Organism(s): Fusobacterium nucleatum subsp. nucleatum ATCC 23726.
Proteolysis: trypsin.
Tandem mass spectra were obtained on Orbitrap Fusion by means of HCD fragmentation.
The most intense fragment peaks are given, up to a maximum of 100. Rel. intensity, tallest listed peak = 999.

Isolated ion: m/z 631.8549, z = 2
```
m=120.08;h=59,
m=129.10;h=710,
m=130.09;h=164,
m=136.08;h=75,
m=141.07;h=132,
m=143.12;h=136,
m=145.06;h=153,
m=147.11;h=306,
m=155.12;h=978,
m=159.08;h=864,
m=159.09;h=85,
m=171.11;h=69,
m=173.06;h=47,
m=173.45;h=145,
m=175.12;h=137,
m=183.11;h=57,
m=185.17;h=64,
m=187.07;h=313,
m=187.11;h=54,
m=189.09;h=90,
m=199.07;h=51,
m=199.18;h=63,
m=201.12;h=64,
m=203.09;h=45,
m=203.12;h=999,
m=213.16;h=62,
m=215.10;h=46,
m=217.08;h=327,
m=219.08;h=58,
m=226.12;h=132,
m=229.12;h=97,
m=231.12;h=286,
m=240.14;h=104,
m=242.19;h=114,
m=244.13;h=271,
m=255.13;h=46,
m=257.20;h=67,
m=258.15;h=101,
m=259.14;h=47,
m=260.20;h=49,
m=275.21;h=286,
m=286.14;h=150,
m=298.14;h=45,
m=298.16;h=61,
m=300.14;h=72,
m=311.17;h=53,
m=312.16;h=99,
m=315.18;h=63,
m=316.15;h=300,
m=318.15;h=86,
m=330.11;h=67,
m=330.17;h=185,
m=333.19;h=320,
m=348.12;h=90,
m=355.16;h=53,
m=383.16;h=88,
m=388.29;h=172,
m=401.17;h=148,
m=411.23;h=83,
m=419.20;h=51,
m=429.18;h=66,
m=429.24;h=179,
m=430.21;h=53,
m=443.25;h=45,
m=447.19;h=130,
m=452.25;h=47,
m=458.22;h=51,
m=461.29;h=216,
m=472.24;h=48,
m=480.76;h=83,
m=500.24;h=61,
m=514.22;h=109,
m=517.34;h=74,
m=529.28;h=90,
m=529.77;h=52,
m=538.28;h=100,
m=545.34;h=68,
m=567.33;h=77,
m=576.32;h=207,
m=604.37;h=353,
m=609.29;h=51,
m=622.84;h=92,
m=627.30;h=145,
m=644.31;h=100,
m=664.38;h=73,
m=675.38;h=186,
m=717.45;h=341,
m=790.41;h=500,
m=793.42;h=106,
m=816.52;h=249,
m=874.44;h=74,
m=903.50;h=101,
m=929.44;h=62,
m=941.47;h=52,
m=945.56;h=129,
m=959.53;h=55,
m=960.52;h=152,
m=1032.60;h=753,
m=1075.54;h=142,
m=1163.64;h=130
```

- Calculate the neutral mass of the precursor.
  It is 1261.695 Da, since (m/z − 1.00728) × 2 gives that value.

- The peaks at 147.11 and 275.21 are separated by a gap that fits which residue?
  The spacing of 128.10 matches lysine (K), whose residue mass is 128.09.

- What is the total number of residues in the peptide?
  It has 11 residues.

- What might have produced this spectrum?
  VMSEVISEIKK (prob. 0.99)

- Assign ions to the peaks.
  {"129.10": "y1-H2O", "130.09": "y1-NH3", "147.11": "y1", "203.12": "a2", "231.12": "b2", "257.20": "y2-H2O", "275.21": "y2", "298.14": "int. SEV-H2O", "300.14": "b3-H2O", "312.16": "int. ISE-H2O", "316.15": "int. SEV", "318.15": "b3", "330.11": "int. MSE-H2O", "330.17": "int. ISE", "348.12": "int. MSE", "388.29": "y3", "419.20": "a4", "429.18": "b4-H2O", "429.24": "int. SEVI", "443.25": "int. ISEI", "447.19": "b4", "517.34": "y4", "604.37": "y5", "717.45": "y6", "816.52": "y7", "945.56": "y8", "1032.60": "y9", "1163.64": "y10"}

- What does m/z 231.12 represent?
  mz=231.12; ion=b2; description=the first 2 residues (VM), charge 1+